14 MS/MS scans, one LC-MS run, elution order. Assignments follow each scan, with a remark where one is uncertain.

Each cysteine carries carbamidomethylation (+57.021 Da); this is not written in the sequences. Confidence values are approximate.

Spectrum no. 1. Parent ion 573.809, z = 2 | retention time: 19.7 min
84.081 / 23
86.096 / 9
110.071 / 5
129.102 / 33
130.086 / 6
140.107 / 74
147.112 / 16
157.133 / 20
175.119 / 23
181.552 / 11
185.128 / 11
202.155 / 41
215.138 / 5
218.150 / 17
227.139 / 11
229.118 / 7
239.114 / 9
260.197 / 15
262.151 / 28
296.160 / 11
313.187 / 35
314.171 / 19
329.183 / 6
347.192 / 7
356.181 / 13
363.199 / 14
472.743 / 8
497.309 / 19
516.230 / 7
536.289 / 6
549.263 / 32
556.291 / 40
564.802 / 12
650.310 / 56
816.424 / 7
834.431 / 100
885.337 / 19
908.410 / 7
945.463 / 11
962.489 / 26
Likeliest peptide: K[+56.0262]QK[+56.0262]TGETSR, 70% or [+56.0262]-KQK[+56.0262]TGETSR, 20%
Protein's organism: Homo sapiens
Peak identities (first sequence):
y1+: 175.119
y2+: 262.151
y3+: 363.199
y5+: 549.263
y6+: 650.310
y7+: 834.431
y8+: 962.489
b2+: 313.187
b3+: 497.309
y7-H2O+: 816.424
y8-NH3+: 945.463
y8-H2O++: 472.743
b2-NH3+: 296.160
a1+: 157.133
p-H2O++: 564.802

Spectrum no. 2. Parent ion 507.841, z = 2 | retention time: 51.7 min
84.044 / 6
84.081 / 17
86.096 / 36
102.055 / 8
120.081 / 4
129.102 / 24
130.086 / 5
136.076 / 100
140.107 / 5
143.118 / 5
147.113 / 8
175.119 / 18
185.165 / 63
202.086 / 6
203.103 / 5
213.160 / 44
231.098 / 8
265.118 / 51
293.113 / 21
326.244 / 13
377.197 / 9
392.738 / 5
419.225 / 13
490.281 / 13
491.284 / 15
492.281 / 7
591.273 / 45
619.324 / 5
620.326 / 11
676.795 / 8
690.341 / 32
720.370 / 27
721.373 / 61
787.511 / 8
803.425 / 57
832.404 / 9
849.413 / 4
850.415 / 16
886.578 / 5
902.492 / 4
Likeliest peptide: KVVK[+56.0262]MILK, 35%
Peak identities:
y1+: 147.113
y6+: 787.511
y7+: 886.578
y1-H2O+: 129.102
y1-NH3+: 130.086
Imm-K-NH3: 84.081
Imm-L/I: 86.096

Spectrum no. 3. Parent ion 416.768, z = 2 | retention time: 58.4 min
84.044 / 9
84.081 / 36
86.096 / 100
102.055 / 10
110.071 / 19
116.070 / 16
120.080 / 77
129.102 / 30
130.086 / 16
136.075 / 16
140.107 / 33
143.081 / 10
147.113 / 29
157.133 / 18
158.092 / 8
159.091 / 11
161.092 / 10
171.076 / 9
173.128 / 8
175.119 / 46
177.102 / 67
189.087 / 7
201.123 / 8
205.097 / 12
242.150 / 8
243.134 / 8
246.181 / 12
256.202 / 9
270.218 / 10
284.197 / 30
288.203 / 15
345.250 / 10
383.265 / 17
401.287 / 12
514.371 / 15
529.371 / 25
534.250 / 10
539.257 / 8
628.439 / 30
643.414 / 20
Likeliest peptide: GFVK[+56.0262]VVK, 90%
Protein's organism: Homo sapiens
Residues whose order the peaks leave open: G1-F2
Peak identities:
y1+: 147.113
y2+: 246.181
y3+: 345.250
y4+: 529.371
y5+: 628.439
b2+: 205.097
y1-H2O+: 129.102
y1-NH3+: 130.086
a2+: 177.102
int. VK[+56.0262]V: 383.265
Imm-K-NH3: 84.081
Imm-F: 120.080

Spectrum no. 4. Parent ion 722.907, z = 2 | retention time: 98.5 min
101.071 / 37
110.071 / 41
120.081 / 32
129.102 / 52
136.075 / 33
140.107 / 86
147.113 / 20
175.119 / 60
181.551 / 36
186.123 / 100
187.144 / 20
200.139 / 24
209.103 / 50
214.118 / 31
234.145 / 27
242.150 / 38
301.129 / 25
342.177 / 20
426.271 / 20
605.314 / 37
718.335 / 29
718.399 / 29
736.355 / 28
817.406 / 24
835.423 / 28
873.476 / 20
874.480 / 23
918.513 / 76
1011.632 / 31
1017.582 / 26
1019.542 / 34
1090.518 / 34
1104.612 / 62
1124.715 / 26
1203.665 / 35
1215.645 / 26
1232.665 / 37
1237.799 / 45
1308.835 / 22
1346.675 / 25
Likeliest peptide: LQK[+56.0262]K[+56.0262]VMELESK, 90%
Protein's organism: Homo sapiens
Residues whose order the peaks leave open: L1-Q2, E7-E9
Peak identities:
y1+: 147.113
y2+: 234.145
y5+: 605.314
y6+: 736.355
y7+: 835.423
y8+: 1019.542
y9+: 1203.665
b2+: 242.150
b3+: 426.271
y1-H2O+: 129.102
y7-H2O+: 817.406
Imm-Q: 101.071

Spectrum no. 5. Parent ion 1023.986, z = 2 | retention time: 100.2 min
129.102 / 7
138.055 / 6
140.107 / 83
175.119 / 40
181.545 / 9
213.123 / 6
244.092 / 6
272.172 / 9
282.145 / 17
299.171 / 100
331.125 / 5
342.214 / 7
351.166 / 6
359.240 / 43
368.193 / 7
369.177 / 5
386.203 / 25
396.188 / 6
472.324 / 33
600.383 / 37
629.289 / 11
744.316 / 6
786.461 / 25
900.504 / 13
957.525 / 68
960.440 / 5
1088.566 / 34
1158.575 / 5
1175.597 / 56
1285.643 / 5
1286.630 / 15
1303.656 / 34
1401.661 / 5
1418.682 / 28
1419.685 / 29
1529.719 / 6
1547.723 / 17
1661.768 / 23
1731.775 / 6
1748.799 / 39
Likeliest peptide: NK[+56.0262]SNEDQSMGNWQIK[+56.0262]R, 90%
Protein's organism: Homo sapiens
Residues whose order the peaks leave open: N1-K2
Peak identities:
y1+: 175.119
y2+: 359.240
y3+: 472.324
y4+: 600.383
y5+: 786.461
y6+: 900.504
y7+: 957.525
y8+: 1088.566
y9+: 1175.597
y10+: 1303.656
y11+: 1418.682
y12+: 1547.723
y13+: 1661.768
y14+: 1748.799
b2+: 299.171
b3+: 386.203
b5+: 629.289
b6+: 744.316
y2-NH3+: 342.214
y9-NH3+: 1158.575
y10-H2O+: 1285.643
y10-NH3+: 1286.630
y11-NH3+: 1401.661
y12-H2O+: 1529.719
y14-NH3+: 1731.775
b2-NH3+: 282.145
b3-H2O+: 368.193
b3-NH3+: 369.177
int. NE: 244.092
int. SNE: 331.125
y11+ M+1: 1419.685

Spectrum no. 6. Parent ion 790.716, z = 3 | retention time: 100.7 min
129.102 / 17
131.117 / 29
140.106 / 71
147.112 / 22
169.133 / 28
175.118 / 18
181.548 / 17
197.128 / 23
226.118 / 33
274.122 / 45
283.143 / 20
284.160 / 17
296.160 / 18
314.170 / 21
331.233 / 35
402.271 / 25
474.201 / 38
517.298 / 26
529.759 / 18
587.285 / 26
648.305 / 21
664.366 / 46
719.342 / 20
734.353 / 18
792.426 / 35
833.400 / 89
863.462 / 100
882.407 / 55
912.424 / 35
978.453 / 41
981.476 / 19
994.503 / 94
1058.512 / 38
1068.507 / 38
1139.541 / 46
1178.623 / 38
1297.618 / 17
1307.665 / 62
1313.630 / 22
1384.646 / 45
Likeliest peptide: GYGHCVVGRGRYPMFPHHSR, 25% or YFLQATHVQPDDIGAHMN[+0.9840]VGR, 5%
Peak identities (first sequence):
y1+: 175.118
y11+: 1384.646

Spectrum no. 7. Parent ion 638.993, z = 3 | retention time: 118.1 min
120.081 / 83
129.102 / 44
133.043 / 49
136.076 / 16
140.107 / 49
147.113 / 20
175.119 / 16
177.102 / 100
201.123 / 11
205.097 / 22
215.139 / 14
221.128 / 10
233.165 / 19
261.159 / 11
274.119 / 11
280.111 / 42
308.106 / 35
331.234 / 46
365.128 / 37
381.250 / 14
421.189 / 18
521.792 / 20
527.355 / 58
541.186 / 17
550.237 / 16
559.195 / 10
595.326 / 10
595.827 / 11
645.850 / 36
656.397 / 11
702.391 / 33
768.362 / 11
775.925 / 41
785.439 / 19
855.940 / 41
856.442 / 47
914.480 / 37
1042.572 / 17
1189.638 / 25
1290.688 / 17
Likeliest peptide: GFCFITFKEEEPVK[+56.0262]K, 90%
Protein's organism: Homo sapiens
Residues whose order the peaks leave open: G1-F2, P12-V13
Peak identities:
y1+: 147.113
y2+: 331.234
y4+: 527.355
y5+: 656.397
y6+: 785.439
y7+: 914.480
y8+: 1042.572
y8++: 521.792
y9+: 1189.638
y9++: 595.326
y10+: 1290.688
y10++: 645.850
y11++: 702.391
y12++: 775.925
y13++: 855.940
b2+: 205.097
b3+: 365.128
y1-H2O+: 129.102
a2+: 177.102
int. IT: 215.139
int. FI-CO: 233.165
int. FI: 261.159
int. FC-CO: 280.111
int. FC: 308.106
int. PVK[+56.0262]: 381.250
int. CFI: 421.189
Imm-F: 120.081
Imm-C(cam): 133.043
y9++ M+1: 595.827
y13++ M+1: 856.442

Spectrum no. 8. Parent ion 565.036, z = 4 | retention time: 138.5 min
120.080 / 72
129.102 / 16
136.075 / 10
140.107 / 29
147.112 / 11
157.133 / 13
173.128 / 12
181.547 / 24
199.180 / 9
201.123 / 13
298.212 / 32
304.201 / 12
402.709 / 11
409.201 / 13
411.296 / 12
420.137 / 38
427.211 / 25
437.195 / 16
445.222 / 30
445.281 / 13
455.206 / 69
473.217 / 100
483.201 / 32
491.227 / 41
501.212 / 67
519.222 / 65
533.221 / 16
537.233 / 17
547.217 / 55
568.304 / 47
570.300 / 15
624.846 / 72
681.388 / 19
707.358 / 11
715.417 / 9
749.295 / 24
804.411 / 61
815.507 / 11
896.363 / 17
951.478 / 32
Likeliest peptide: CMQLTDFILK[+56.0262]FPHSAHQK, 90%
Protein's organism: Homo sapiens
Residues whose order the peaks leave open: C1-Q3, T5-D6, S14-Q17
Peak identities:
y1+: 147.112
y5+: 570.300
y6+: 707.358
y7+: 804.411
y7++: 402.709
y8+: 951.478
y9++: 568.304
y10++: 624.846
y11++: 681.388
b3+: 420.137
b4+: 533.221
b6+: 749.295
b7+: 896.363
y1-H2O+: 129.102
int. ILK[+56.0262]: 411.296
int. LK[+56.0262]F: 445.281
Imm-F: 120.080

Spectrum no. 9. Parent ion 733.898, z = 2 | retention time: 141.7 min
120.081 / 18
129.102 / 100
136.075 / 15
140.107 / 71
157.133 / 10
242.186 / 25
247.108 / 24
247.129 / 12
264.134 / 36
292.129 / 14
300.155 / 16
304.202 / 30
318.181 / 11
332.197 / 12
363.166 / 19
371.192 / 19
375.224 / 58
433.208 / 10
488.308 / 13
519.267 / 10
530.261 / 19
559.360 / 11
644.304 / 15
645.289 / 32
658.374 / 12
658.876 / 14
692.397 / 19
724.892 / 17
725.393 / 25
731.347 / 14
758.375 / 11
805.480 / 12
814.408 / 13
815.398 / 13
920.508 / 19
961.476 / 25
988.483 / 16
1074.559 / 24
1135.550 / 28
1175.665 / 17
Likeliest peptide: QYAK[+56.0262]DIGFIKLD, 90%
Protein's organism: Homo sapiens
Residues whose order the peaks leave open: Q1-Y2, G7-F8, L11-D12
Peak identities:
y2+: 247.129
y3+: 375.224
y4+: 488.308
y6+: 692.397
y7+: 805.480
y8+: 920.508
y10+: 1175.665
b2+: 292.129
b3+: 363.166
b4-NH3+: 530.261
b5-H2O+: 644.304
b5-NH3+: 645.289
b6-NH3+: 758.375
b7-H2O+: 814.408
b7-NH3+: 815.398
b8-H2O+: 961.476
b9-H2O+: 1074.559
b11-H2O++: 658.374
a2+: 264.134
p-H2O++: 724.892
int. IK: 242.186
int. K[+56.0262]D: 300.155
int. IGF: 318.181
int. AK[+56.0262]D: 371.192
int. DIGF: 433.208
Imm-F: 120.081
Imm-Y: 136.075
b11-H2O++ M+1: 658.876
p-H2O++ M+1: 725.393

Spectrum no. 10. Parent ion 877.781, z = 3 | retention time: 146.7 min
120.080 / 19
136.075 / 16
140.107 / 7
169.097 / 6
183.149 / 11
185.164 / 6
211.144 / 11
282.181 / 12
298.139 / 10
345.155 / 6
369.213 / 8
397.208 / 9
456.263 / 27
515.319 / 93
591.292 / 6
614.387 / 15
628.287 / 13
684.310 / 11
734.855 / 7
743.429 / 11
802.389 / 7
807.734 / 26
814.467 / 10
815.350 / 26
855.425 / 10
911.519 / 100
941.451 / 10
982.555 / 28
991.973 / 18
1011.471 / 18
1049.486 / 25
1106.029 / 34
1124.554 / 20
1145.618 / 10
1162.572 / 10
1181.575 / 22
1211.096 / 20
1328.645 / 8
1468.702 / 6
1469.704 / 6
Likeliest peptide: LNDGHFMPVLGFGTYAPAEVPK[+56.0262]SK, 90%
Residues whose order the peaks leave open: L1-F6, P8-V9, G13-T14, P21-K24
Peak identities:
y4+: 515.319
y5+: 614.387
y6+: 743.429
y7+: 814.467
y8+: 911.519
y8++: 456.263
y9+: 982.555
y10+: 1145.618
b6+: 684.310
b7+: 815.350
b9+: 1011.471
b10+: 1124.554
b11+: 1181.575
b11++: 591.292
b12+: 1328.645
b14-H2O+: 1468.702
b14-H2O++: 734.855
int. AP: 169.097
int. PK[+56.0262]: 282.181
int. PAE: 298.139
int. PK[+56.0262]S: 369.213
int. PAEV: 397.208
Imm-F: 120.080
Imm-Y: 136.075
b14-H2O+ M+1: 1469.704

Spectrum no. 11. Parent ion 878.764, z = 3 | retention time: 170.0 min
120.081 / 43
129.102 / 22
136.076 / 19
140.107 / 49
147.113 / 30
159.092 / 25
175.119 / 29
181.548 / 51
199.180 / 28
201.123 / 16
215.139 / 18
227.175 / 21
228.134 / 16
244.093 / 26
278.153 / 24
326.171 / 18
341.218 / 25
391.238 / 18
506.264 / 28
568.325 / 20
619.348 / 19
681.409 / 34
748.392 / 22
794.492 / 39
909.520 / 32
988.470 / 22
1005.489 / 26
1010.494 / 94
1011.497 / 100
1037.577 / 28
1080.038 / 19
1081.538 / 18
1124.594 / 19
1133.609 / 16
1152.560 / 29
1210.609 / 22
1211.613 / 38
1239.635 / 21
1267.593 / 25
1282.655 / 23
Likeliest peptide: K[+56.0262]FVHLLDQSDQDFQEELDLMK, 85%
Protein's organism: Homo sapiens
Residues whose order the peaks leave open: K1-H4, S9-D10, Q14-E15
Peak identities:
y1+: 147.113
y2+: 278.153
y3+: 391.238
y4+: 506.264
y5+: 619.348
y6+: 748.392
y8+: 1005.489
y9+: 1152.560
y10+: 1267.593
b4+: 568.325
b5+: 681.409
b6+: 794.492
b7+: 909.520
b8+: 1037.577
b10+: 1239.635
y1-H2O+: 129.102
y8-NH3+: 988.470
int. LL-CO: 199.180
int. LL: 227.175
int. DQ: 244.093
Imm-F: 120.081

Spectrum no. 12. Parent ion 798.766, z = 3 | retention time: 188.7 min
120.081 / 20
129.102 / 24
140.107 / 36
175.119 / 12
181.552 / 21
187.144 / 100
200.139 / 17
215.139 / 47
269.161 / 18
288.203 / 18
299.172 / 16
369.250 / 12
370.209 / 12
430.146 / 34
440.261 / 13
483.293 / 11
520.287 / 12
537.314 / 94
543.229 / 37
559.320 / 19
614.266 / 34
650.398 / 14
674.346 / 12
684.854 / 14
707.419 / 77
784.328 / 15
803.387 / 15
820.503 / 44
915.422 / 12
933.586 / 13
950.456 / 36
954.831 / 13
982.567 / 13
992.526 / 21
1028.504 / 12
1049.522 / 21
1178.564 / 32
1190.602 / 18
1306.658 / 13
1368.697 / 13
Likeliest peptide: EMAGDNK[+56.0262]LLGQFTLIGIPPAPR, 40%
Peak identities:
y1+: 175.119
y4+: 440.261
y5+: 537.314
y5++: 269.161
y6+: 650.398
y7+: 707.419
y8+: 820.503
y9+: 933.586
b8+: 915.422
b9+: 1028.504
y5-NH3+: 520.287
b7-H2O+: 784.328
int. LGQ: 299.172
Imm-F: 120.081

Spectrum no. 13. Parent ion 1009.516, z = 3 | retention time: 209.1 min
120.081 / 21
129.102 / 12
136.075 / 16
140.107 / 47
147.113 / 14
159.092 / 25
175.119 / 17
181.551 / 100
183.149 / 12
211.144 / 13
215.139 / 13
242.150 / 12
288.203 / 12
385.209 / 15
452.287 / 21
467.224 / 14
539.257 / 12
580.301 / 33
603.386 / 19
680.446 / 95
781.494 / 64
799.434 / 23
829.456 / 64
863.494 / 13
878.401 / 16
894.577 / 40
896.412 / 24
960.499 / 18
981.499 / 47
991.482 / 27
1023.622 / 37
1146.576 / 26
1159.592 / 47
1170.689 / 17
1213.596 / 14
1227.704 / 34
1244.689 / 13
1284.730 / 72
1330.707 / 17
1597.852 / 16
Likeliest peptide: SEGALELADVSNELPGLK[+56.0262]WMPGITQWK isolated at M+1, 40%
Peak identities:
y1+: 147.113
y7+: 829.456
y8+: 960.499
y9+: 1146.576
y10+: 1330.707
y13+: 1597.852
y13++: 799.434
y1-H2O+: 129.102
Imm-W: 159.092

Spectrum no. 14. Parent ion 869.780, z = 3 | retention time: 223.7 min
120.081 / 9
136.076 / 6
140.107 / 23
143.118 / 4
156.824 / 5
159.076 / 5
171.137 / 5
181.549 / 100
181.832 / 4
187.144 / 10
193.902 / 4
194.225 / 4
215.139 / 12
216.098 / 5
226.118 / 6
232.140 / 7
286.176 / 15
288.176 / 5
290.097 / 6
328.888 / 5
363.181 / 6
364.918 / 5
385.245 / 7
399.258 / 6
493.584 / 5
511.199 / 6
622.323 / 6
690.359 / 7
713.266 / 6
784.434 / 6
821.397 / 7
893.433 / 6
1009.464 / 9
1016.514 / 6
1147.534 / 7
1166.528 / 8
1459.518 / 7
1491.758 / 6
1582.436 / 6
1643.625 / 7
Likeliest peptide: TLAVITK[+56.0262]LDLMDAGTDAMDVLMGR isolated at M+1, 40%
Peak identities:
y2+: 232.140
y3+: 363.181
y6+: 690.359
y7+: 821.397
b2+: 215.139
b3+: 286.176
b4+: 385.245
a2+: 187.144
int. ITK[+56.0262]: 399.258

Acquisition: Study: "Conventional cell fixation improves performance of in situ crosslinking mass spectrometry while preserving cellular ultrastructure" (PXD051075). Organisms in this study: Escherichia coli and Homo sapiens. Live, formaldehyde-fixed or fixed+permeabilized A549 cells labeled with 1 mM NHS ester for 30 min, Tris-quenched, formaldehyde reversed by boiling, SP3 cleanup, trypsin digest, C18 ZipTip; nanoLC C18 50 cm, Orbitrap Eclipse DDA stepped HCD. The sample: strain: A549; material: cells; treatment: 4% formaldehyde fixation; dose: 1 mM labeling reagent; time: 30 min labeling; medium: Ham's F-12K with 10% FBS. Protease for the digest: trypsin. The mass spectrometer used was Orbitrap Eclipse, with HCD as the fragmentation method.